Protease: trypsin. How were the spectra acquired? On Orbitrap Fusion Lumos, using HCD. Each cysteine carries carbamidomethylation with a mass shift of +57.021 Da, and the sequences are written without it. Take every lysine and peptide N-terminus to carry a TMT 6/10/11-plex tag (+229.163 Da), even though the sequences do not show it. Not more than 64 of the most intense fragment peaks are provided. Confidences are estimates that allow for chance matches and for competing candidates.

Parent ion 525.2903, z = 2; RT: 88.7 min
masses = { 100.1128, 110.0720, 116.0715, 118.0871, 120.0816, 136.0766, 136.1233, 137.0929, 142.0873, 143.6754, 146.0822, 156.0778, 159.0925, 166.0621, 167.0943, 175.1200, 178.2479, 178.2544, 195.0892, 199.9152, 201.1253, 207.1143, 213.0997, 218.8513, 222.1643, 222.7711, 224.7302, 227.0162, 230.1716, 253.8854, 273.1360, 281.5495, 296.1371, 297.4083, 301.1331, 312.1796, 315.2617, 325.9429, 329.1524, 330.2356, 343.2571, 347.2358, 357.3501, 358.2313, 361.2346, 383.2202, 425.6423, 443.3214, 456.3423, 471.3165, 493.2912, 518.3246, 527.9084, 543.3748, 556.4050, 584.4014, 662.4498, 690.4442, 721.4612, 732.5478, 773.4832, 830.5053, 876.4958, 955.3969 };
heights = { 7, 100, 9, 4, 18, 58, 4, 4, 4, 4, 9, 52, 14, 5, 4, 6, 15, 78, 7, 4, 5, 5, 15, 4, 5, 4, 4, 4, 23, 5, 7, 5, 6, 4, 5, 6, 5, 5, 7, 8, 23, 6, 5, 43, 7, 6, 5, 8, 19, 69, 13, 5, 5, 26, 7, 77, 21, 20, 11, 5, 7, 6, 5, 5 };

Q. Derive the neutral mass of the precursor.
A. 1048.566 Da, obtained as 2 × (m/z − 1.00728).

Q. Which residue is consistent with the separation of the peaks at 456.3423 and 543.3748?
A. gap=87.0325; residue=serine (S); residue mass=87.0320

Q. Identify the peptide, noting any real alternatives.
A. LLSFM(+15.99)GH
Reliability: 0.99

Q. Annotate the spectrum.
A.
- imm H, 110.0720
- imm F, 120.0816
- y1, 156.0778
- y2-H2O, 195.0892
- y2, 213.0997
- whole tag, 230.1716
- y3-CH4SO, 296.1371
- a1, 315.2617
- b1, 343.2571
- b2, 456.3423
- precursor-CH4SO^2+, 493.2912
- b3, 543.3748
- a4, 662.4498
- b4, 690.4442
- b5-CH4SO, 773.4832
- b6-CH4SO, 830.5053
- b6-H2O, 876.4958

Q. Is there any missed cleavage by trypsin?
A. Zero.

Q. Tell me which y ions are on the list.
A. y1 and y2.

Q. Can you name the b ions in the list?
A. b1, b2, b3 and b4.